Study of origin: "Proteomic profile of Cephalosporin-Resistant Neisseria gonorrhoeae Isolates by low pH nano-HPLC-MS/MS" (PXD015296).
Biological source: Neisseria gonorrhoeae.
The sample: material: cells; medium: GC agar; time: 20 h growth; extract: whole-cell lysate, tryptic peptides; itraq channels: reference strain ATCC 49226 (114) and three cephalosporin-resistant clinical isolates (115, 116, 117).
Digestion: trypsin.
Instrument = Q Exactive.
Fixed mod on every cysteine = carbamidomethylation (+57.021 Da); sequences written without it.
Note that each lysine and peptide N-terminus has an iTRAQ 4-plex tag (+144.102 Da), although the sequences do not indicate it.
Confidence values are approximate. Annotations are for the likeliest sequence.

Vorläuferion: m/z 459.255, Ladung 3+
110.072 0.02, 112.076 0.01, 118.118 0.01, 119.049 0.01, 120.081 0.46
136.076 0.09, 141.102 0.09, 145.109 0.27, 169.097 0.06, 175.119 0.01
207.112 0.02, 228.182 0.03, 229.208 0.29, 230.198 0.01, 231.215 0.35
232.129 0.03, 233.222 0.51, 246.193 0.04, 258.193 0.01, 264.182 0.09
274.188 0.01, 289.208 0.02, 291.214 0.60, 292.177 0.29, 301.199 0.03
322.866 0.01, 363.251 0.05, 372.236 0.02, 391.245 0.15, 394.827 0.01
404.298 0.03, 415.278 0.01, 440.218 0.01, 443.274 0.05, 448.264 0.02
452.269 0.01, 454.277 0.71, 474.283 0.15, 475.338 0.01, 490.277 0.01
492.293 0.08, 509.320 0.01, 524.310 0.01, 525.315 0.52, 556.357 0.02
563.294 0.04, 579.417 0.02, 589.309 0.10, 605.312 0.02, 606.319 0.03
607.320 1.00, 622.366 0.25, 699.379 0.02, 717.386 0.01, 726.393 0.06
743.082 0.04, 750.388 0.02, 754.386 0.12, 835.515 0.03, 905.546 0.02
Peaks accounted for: y1 +K = 291.214, y2 +Y = 454.277, y3 +A = 525.315, y4 +P = 622.366, b1 +F = 292.177, b2 +V = 391.245, b3 +T = 492.293, b4 +D = 607.320, b5 +F = 754.386, y1-17 = 274.188, b3-18 = 474.283, b4-18 = 589.309, a1 = 264.182, a2 = 363.251, a5 = 726.393, int(PA-28) = 141.102, int(PA) = 169.097, imm. F = 120.081, imm. Y = 136.076, intact tag = 145.109
Putative peptide: FVTDFPAYK
Conf.: near certain, 99%
Monoisotopic mass: 1374.7427 Da | Cleavages seen: 8 of 8 | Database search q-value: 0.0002 | Taxon: Neisseria gonorrhoeae